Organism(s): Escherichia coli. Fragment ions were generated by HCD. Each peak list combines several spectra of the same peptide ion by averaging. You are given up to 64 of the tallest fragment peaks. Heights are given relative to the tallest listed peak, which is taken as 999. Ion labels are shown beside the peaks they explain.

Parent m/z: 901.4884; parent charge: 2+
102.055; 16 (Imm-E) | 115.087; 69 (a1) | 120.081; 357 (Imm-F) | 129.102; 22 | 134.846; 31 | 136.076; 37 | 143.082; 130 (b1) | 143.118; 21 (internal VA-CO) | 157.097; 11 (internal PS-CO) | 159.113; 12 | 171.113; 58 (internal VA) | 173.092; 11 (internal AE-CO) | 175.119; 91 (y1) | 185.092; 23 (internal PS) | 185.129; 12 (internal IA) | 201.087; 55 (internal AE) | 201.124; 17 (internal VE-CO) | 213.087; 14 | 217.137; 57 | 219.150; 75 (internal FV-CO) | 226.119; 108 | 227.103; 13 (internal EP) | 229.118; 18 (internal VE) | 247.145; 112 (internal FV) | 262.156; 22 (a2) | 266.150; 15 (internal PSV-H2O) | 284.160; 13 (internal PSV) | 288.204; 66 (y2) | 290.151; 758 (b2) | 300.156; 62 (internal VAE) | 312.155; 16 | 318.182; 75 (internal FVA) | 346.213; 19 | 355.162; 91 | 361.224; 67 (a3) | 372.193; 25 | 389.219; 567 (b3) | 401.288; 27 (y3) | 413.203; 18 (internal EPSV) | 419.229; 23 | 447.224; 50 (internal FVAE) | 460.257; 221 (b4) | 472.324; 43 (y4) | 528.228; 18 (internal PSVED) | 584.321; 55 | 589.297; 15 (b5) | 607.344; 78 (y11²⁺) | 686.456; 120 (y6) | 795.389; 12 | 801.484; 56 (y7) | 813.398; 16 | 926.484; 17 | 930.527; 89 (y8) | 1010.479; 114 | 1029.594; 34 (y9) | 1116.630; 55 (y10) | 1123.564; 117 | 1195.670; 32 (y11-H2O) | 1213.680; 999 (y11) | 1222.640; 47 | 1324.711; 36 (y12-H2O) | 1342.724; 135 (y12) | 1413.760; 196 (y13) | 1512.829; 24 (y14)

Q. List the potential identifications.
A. [+43.0058]-VFVAEPSVEDTIAILR
Posterior probability: 0.99

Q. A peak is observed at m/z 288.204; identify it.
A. m/z 288.204 is due to y2, that is, the last 2 residues (LR), charge 1+.